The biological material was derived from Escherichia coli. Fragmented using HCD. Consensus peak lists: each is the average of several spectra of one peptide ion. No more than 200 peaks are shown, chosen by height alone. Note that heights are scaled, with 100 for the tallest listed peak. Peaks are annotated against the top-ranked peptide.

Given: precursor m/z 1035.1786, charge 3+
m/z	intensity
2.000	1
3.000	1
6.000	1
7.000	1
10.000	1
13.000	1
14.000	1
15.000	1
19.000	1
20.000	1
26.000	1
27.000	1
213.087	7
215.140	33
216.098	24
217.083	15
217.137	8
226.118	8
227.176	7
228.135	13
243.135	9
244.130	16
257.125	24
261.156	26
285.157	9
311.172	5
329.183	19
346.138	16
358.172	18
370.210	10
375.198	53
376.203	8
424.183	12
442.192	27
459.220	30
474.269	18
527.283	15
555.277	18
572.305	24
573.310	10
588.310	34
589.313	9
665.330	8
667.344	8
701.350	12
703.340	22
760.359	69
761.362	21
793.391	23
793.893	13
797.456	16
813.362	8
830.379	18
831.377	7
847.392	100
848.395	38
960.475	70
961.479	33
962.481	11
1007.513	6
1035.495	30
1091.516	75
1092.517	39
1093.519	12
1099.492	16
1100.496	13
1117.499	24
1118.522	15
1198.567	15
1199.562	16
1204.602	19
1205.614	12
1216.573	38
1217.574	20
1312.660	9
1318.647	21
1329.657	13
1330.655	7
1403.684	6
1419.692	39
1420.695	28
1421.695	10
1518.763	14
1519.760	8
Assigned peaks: 261.156 [y2], 375.198 [y3], 474.269 [y4], 588.310 [y5], 703.340 [y6], 760.359 [y7], 847.392 [y8], 960.475 [y9], 1091.516 [y10], 1204.602 [y11], 1318.647 [y12], 1419.692 [y13], 1518.763 [y14], 346.138 [b4], 459.220 [b5], 572.305 [b6], 701.350 [b7], 1117.499 [b11], 1216.573 [b12], 1329.657 [b13], 244.130 [y2-17], 358.172 [y3-17], 442.192 [b5-17], 555.277 [b6-17], 813.362 [b8-17], 1099.492 [b11-18], 1198.567 [b12-18], 215.140 [int(LE-28)], 216.098 [int(TN)], 217.083 [int(ES)], 227.176 [int(LL)], 228.135 [int(NL)], 243.135 [int(LE)], 257.125 [int(GQA)], 285.157 [int(GNL)], 311.172 [int(TNL-18)], 329.183 [int(TNL)], 370.210 [int(LGQA)], 376.203 [y3 13C], 573.310 [b6 13C], 589.313 [y5 13C], 761.362 [y7 13C], 848.395 [y8 13C], 961.479 [y9 13C], 962.481 [y9 13C2], 1092.517 [y10 13C], 1093.519 [y10 13C2], 1100.496 [b11-18 13C], 1199.562 [b12-18 13C], 1205.614 [y11 13C], 1217.574 [b12 13C], 1330.655 [b13 13C], 1420.695 [y13 13C], 1421.695 [y13 13C2], 1519.760 [y14 13C]
ID: SSGNLLEEESAVLGQAVTNLMLSGDNVNNK (confidence 0.99)
PTMs: none | Protein match: Probable two-component-system connector protein AriR (ariR, P75993) | Protein's organism: Escherichia coli